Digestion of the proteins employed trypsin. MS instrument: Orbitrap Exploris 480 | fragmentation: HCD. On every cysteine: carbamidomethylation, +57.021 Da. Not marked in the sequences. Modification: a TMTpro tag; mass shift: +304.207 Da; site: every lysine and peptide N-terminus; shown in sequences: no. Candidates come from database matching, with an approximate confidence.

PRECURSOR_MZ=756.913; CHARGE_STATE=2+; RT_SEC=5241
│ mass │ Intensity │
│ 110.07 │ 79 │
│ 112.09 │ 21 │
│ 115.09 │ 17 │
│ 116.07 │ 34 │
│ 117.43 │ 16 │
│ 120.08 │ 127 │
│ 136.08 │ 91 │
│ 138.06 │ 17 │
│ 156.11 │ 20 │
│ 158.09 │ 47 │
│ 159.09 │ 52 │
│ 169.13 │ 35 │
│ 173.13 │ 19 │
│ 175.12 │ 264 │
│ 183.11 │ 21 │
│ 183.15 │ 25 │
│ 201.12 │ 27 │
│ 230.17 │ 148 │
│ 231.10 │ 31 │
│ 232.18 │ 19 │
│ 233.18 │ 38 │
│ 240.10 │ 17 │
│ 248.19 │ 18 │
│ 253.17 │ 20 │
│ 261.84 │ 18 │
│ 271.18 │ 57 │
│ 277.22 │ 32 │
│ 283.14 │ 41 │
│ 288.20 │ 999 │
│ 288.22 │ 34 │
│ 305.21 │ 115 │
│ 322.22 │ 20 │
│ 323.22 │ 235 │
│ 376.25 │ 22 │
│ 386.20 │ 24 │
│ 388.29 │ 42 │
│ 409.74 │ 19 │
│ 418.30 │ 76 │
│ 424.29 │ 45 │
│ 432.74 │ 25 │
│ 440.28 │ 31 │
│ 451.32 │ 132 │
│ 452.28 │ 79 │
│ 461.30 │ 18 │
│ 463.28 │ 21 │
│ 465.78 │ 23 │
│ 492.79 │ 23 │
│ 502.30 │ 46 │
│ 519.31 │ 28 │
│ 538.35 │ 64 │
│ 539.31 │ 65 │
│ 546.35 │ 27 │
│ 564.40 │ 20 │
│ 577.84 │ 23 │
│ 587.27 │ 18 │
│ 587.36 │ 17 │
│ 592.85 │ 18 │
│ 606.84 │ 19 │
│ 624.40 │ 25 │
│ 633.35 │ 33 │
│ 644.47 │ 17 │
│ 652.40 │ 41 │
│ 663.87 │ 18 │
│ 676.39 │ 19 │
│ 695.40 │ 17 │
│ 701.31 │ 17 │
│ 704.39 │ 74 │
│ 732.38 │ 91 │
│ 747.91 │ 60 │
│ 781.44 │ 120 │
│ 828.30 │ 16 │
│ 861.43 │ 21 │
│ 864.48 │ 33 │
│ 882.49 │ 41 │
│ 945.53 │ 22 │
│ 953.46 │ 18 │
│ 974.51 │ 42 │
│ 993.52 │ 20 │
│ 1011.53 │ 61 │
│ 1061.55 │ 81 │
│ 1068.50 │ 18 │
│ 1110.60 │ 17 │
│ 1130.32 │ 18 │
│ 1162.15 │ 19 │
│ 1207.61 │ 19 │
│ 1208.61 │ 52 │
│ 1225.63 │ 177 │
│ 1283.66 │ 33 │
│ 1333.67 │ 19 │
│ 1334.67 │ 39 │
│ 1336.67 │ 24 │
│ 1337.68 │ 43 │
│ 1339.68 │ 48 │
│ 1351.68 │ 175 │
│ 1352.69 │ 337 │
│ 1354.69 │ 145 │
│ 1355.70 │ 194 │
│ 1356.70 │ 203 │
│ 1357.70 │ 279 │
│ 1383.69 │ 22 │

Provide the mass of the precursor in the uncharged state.
Neutral mass: 1511.811 Da; formula: (m/z − 1.00728) × 2.

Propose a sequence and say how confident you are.
FSLETEVDLR
Reliability: near certain

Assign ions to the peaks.
y(2) = 288.20, y(1) = 175.12, b(8) = 1225.63, immonium F = 120.08, b(4) = 781.44, tag ion = 305.21, y(6) = 732.38, y(9) = 1061.55, b(1) = 452.28, b(2) = 539.31, b(6) = 1011.53, p-H2O^2+ = 747.91, y(2)-NH3 = 271.18, y(1)-NH3 = 158.09, y(4) = 502.30, a(1) = 424.29, y(8) = 974.51, b(5) = 882.49, b(3) = 652.40, b(5)-H2O = 864.48, int. ET = 231.10, int. SL = 201.12, a(3) = 624.40, y(3)-NH3 = 386.20, int. SL-H2O = 183.11, y(7) = 861.43, immonium R-NH3 = 112.09, b(6)-H2O = 993.52, int. SL-CO = 173.13, b(8)-H2O = 1207.61, b(7) = 1110.60

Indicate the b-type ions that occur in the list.
b1, b2, b3, b4, b5, b6, b7 and b8.

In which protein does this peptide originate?
Plasminogen activator inhibitor 1 (SERPINE1, P05121), residues 301 to 310.